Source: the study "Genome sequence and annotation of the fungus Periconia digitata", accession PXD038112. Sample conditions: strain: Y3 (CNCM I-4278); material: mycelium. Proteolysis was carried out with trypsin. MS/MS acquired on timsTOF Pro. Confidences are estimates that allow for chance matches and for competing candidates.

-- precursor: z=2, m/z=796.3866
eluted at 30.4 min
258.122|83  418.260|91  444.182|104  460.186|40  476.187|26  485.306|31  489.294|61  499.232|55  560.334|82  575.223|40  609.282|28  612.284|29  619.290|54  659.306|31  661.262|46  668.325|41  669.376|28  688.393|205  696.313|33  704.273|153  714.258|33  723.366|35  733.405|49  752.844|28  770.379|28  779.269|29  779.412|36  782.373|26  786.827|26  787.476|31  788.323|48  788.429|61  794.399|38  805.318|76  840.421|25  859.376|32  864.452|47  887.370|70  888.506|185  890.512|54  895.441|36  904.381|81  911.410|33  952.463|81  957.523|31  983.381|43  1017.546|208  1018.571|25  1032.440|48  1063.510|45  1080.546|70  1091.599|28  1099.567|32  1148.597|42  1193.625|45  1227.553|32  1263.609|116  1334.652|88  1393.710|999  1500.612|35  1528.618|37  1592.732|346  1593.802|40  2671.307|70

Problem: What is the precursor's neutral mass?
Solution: M = (m/z − 1.00728) × 2 = 1590.759 Da.

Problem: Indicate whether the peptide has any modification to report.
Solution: No modifications to list.

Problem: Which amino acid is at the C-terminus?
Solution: K (lysine).

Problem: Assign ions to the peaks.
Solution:
258.122  b_2
418.260  y_4
444.182  b_4
489.294  y_5
560.334  y_6
575.223  b_5
659.306  y_13-NH3++
688.393  y_7
704.273  b_6
787.476  y_8
805.318  b_7
888.506  y_9
904.381  b_8
1017.546  y_10
1032.440  b_9
1148.597  y_11
1263.609  y_12
1334.652  y_13

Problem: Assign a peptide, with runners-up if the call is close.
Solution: AWADMETVQAAGLTK
Match probability: 0.99

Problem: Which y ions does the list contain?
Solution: y4, y5, y6, y7, y8, y9, y10, y11, y12 and y13.